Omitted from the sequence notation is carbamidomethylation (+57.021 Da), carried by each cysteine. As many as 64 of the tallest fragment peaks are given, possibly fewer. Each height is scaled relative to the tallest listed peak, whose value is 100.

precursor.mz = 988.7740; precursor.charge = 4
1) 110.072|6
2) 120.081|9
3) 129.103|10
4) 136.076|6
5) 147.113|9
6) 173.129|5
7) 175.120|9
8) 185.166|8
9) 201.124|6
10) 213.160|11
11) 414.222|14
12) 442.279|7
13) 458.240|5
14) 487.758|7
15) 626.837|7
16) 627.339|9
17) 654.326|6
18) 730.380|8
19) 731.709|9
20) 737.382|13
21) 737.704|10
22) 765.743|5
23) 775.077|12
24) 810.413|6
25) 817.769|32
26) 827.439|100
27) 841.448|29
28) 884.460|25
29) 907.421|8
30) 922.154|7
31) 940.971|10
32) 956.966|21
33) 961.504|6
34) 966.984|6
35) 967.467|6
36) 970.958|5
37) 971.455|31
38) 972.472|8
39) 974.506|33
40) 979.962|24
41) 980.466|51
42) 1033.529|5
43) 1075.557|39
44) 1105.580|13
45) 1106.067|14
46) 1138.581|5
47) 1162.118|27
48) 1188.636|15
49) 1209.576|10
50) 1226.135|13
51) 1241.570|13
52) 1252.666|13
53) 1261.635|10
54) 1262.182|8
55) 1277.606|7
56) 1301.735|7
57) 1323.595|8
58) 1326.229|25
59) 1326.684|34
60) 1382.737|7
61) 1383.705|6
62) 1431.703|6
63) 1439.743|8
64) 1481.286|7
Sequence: VTLNTVGHHHRPPPHQASVSGIQAELLTFPNSSPGLR (90%)
Theoretical neutral mass: 3951.0616 Da; Precursor error: +1.3 ppm; Bonds covered: 16 of 36; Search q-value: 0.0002; Source protein: Cadherin-1 (CDH1, P12830); Position in protein: 114-150; Protein's organism: Homo sapiens; Order taken from the database: V1-T2, L3-R11, P12-A17, S18-V19, S20-G21, N31-S33, P34-L36
Annotated peaks: 110.072 Imm-H, 120.081 Imm-F, 173.129 a2, 175.120 y1, 201.124 b2, 414.222 y8++, 442.279 y4, 487.758 y9++, 626.837 b11++, 627.339 b17+++, 730.380 y7, 737.382 b21+++, 775.077 b22+++, 810.413 y8-NH3, 817.769 b23+++, 827.439 y8, 841.448 b24+++, 884.460 b25+++, 922.154 b26+++, 974.506 y9, 1033.529 b19++, 1075.557 y10, 1105.580 b21++, 1162.118 b22++, 1188.636 y11, 1226.135 b23++, 1252.666 b11, 1301.735 y12, 1382.737 b26++, 1481.286 b28-NH3++

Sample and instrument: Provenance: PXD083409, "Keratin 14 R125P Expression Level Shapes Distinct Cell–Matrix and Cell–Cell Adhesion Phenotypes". organism=Homo sapiens. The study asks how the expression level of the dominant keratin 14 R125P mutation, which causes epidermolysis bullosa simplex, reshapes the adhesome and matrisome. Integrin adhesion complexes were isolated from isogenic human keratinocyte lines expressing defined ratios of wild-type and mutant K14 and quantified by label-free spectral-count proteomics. Cells grown 72 h, crosslinked with DTBP, lysed in RIPA, cell bodies washed off, adhesion complexes scraped, acetone-precipitated, in-gel trypsin digested; nanoLC-MS/MS (UltiMate 3000, Q Exactive HF, 60 min gradient), Mascot/Scaffold spectral counting. The proteins were cleaved with trypsin. The peptides were measured on Q Exactive HF.